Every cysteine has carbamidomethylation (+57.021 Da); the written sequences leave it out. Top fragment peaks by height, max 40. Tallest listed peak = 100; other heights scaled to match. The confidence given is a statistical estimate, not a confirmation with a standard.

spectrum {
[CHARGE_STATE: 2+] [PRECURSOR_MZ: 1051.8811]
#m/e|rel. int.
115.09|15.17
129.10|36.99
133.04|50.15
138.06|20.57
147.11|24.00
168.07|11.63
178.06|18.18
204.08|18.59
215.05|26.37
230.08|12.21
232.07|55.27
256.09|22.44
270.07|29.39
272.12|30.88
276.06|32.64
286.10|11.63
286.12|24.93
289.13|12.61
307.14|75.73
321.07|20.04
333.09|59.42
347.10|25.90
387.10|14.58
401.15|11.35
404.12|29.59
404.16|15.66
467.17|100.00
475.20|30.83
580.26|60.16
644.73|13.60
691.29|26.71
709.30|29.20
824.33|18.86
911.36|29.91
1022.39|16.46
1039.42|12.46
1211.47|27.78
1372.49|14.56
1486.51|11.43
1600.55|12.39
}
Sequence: ACDGVNDCGDQSDELCCK
Confidence: very high, 99%
PTMs: only the fixed ones | Matched intensity: 75% | From protein: Complement factor I (Cfi, Q9WUW3) | Residues: 245-262
Marked peaks:
129.10  y1-H2O
133.04  imm. C(cam)
147.11  y1
204.08  a2
230.08  int ND
232.07  b2
272.12  int DGV
276.06  int CD
289.13  y2-H2O
307.14  y2
321.07  int CC
333.09  int CDG
347.10  b3
404.12  b4
467.17  y3
580.26  y4
691.29  y5-H2O
709.30  y5
824.33  y6
911.36  y7
1022.39  y8-NH3
1039.42  y8
1211.47  y10
1486.51  y12
1600.55  y13

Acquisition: This sample is of Rattus norvegicus origin. The sample: method: nanoLC-MS/MS, data-dependent acquisition, label-free. The digest was prepared with trypsin.